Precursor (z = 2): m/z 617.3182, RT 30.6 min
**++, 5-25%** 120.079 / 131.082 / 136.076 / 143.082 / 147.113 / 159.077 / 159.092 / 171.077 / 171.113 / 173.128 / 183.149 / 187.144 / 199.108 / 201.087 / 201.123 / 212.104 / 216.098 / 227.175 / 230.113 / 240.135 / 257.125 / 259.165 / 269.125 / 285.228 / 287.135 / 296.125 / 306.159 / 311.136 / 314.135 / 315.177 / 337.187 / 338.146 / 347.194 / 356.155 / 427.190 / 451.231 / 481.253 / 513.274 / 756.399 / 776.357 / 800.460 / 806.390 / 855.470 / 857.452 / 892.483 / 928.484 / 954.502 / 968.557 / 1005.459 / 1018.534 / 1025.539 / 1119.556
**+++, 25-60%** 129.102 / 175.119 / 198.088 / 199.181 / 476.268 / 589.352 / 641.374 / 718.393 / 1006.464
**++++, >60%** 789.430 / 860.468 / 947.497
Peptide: AGSASAAEIGIMR
Chance of being right: 99%
Theoretical neutral mass: 1232.6183 Da; Precursor error: +2.9 ppm; Intensity explained: 52%; Bonds covered: 9 of 12; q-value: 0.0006
Fragment assignments: internal-SA-CO 131.082 | internal-AA 143.082 | internal-SA 159.077 | internal-IG 171.113 | y1 175.119 | b3-H2O 198.088 | internal-AE 201.087 | internal-ASA-H2O 212.104 | b3 216.098 | internal-ASA 230.113 | b4-H2O 269.125 | b4 287.135 | y2 306.159 | b5-H2O 356.155 | b6-H2O 427.190 | y4 476.268 | y5 589.352 | y6 718.393 | y7 789.430 | y8 860.468 | y9 947.497 | y10 1018.534

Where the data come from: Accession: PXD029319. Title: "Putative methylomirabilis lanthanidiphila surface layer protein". Taxonomy: Candidatus Methylomirabilis lanthanidiphila. Conditions of this sample: material: enriched S-layer patches from bioreactor enrichment culture; medium: nitrite mineral medium with methane; extract: S-layer enrichment (SDS boiling, ultracentrifugation). The digest was prepared with trypsin. These spectra were measured on Q Exactive.